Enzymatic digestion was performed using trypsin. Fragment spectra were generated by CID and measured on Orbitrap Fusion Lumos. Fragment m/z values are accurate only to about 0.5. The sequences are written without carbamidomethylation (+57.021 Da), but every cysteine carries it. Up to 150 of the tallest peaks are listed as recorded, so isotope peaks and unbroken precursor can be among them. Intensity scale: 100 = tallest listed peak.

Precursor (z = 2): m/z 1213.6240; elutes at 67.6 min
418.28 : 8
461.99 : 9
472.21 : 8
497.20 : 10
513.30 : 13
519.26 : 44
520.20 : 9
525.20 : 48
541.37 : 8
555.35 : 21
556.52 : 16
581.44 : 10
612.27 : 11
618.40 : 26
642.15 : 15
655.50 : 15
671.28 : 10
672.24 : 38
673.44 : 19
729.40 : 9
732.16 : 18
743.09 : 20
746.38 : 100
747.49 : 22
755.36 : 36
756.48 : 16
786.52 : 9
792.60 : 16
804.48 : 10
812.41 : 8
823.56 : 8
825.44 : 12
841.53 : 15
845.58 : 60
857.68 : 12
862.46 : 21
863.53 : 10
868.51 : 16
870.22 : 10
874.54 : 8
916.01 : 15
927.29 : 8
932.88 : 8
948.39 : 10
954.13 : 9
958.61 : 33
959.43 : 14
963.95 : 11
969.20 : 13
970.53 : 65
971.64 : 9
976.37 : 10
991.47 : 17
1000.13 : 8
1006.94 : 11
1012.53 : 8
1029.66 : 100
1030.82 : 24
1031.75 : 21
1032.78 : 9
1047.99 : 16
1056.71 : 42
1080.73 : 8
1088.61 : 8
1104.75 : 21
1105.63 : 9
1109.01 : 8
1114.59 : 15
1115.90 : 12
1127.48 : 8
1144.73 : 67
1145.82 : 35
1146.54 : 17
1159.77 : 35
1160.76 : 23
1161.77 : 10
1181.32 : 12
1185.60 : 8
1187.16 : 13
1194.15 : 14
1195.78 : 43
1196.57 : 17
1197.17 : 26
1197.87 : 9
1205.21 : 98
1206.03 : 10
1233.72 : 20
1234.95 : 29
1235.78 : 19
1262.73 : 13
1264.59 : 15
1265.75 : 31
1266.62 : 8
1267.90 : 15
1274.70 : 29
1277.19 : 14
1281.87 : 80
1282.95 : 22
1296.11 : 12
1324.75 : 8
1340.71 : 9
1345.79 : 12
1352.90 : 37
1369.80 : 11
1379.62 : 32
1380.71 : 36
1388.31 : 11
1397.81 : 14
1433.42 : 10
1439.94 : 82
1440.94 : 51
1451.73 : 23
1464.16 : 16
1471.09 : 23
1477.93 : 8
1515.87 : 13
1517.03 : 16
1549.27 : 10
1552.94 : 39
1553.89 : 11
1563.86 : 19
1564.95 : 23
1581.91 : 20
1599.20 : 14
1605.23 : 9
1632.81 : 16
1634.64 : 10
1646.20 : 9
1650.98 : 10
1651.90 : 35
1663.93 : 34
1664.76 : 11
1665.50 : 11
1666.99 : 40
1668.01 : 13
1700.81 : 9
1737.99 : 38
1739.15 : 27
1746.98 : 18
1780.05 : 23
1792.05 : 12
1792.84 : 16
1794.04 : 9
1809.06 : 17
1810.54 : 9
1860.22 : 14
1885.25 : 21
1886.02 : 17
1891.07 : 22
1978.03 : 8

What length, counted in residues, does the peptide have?
Residues: 23.

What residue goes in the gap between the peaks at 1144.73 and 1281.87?
The residue mass of histidine (H) is 137.06, which matches the gap of 137.14.

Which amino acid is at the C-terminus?
It is arginine (R).

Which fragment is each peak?
519.26: y5; 520.20: y5 M+1; 618.40: y6; 746.38: y7; 747.49: y7 M+1; 845.58: y8; 874.54: b8; 958.61: y9; 959.43: y9 M+1; 970.53: b9-NH3; 971.64: b9-NH3 M+1; 1012.53: y10-NH3; 1029.66: y10; 1030.82: y10 M+1; 1056.71: y20 2+; 1144.73: y11; 1145.82: y11 M+1; 1281.87: y12; 1282.95: y12 M+1; 1352.90: y13; 1380.71: b13-NH3; 1397.81: b13; 1439.94: y14; 1440.94: y14 M+1; 1451.73: b14-NH3; 1552.94: y15; 1553.89: y15 M+1; 1563.86: b15-H2O; 1581.91: b15; 1663.93: b16-NH3; 1664.76: b16-NH3 M+1; 1666.99: y16; 1668.01: y16 M+1; 1737.99: y17; 1739.15: y17 M+1; 1809.06: b17; 1978.03: b19-NH3

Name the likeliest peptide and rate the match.
* QADNLFANLSAHDALVQVSGSLR 0.99

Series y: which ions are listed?
y5, y6, y7, y8, y9, y10, y11, y12, y13, y14, y15, y16, y17 and y20.